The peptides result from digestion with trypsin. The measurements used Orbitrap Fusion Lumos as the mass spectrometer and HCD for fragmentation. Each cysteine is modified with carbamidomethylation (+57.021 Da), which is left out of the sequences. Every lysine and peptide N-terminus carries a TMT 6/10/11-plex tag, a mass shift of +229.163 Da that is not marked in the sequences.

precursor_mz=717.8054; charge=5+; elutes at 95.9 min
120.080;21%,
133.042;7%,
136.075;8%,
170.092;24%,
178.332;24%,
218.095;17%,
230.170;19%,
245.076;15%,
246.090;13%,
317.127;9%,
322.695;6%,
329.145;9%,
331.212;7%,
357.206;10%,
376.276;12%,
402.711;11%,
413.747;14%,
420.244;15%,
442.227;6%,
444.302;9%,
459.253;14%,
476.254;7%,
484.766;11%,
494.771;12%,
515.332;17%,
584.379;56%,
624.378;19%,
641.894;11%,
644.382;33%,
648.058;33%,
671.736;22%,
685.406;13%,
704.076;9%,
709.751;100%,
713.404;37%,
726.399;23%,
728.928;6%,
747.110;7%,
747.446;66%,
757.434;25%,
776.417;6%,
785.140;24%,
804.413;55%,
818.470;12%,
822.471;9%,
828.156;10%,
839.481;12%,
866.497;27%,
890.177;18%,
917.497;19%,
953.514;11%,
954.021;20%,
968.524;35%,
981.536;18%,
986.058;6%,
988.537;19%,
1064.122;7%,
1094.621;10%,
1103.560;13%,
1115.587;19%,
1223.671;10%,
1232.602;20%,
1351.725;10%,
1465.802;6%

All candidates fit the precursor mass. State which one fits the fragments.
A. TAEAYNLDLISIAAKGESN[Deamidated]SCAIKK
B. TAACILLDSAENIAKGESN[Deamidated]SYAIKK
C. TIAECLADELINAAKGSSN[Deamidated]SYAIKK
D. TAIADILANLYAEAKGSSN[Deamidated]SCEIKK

Answer: C
Counting the matched b and y ions gives 2 for A, 5 for B, 23 for C and 3 for D.

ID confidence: 0.95
Explained peaks: 376.276 -> y1 | 584.379 -> y6++ | 641.894 -> y7++ | 685.406 -> y8++ | 728.928 -> y9++ | 757.434 -> y10++ | 624.378 -> y11+++ | 648.058 -> y12+++ | 671.736 -> y13+++ | 1064.122 -> y14++ | 709.751 -> y14+++ | 747.446 -> y15+++ | 785.140 -> y16+++ | 828.156 -> y17+++ | 866.497 -> y18+++ | 890.177 -> y19+++ | 444.302 -> b2 | 644.382 -> b4 | 804.413 -> b5 | 917.497 -> b6 | 988.537 -> b7 | 1103.560 -> b8 | 1232.602 -> b9 | 776.417 -> a5 | 245.076 -> internal DE | 133.042 -> Imm-C(cam) | 136.075 -> Imm-Y | 230.170 -> intact tag